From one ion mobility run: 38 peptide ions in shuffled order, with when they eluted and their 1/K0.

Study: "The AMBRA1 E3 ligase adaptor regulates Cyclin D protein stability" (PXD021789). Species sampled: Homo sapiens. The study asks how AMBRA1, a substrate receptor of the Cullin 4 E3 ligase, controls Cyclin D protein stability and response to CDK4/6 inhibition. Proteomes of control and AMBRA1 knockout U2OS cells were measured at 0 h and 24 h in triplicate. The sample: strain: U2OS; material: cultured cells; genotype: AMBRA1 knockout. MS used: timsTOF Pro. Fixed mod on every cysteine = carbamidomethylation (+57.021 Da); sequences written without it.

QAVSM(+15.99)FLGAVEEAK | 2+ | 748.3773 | 22.3 min | 1.018
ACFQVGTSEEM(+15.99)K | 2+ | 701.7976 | 10.1 min | 0.979
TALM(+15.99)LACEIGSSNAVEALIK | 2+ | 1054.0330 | 31.1 min | 1.235
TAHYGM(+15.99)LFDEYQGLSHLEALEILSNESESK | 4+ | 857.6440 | 31.8 min | 1.066
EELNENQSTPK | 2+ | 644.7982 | 4.4 min | 0.939
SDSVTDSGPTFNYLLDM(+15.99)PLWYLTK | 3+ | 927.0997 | 38.2 min | 1.012
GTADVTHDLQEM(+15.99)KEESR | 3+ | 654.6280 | 9.0 min | 0.901
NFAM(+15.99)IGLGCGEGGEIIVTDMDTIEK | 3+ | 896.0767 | 30.8 min | 1.116
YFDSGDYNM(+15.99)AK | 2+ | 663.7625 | 9.9 min | 0.964
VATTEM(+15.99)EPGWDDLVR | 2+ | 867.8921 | 20.7 min | 1.092
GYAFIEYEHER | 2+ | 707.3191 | 16.0 min | 1.018
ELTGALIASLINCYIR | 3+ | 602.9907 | 40.6 min | 0.945
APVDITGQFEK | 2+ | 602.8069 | 16.7 min | 0.930
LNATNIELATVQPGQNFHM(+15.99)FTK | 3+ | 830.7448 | 22.9 min | 1.056
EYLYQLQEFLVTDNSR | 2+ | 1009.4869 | 30.6 min | 1.189
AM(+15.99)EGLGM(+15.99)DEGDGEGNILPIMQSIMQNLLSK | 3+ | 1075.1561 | 45.9 min | 1.083
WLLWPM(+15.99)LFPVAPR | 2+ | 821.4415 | 39.8 min | 1.046
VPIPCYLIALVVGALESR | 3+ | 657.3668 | 47.1 min | 0.959
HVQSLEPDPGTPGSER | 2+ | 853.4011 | 9.5 min | 1.056
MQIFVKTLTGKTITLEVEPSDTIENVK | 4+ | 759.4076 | 29.9 min | 1.004
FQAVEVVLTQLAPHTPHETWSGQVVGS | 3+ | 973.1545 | 32.3 min | 1.064
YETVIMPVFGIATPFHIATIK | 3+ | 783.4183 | 36.4 min | 1.050
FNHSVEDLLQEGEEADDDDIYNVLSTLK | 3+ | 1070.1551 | 35.5 min | 1.077
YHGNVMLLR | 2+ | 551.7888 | 13.5 min | 0.890
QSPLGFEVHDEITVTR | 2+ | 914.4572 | 20.7 min | 1.134
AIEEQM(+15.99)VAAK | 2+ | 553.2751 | 5.4 min | 0.871
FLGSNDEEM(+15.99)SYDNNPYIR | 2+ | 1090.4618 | 19.5 min | 1.196
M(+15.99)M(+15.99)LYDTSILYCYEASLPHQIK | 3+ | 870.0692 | 28.5 min | 1.083
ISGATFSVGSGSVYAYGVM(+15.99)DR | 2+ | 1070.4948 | 22.3 min | 1.207
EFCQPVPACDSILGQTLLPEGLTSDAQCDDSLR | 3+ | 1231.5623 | 32.4 min | 1.158
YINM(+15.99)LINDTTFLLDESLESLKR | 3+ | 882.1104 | 40.5 min | 1.086
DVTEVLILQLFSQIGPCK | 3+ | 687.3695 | 45.2 min | 0.918
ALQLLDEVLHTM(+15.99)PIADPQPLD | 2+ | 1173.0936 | 34.5 min | 1.269
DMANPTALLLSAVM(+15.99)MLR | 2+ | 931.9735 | 44.8 min | 1.160
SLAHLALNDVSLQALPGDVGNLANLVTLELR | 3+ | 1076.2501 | 42.0 min | 1.116
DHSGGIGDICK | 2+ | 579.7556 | 7.2 min | 0.883
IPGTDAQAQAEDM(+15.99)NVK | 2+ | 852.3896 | 9.6 min | 1.076
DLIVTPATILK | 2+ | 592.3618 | 26.5 min | 0.942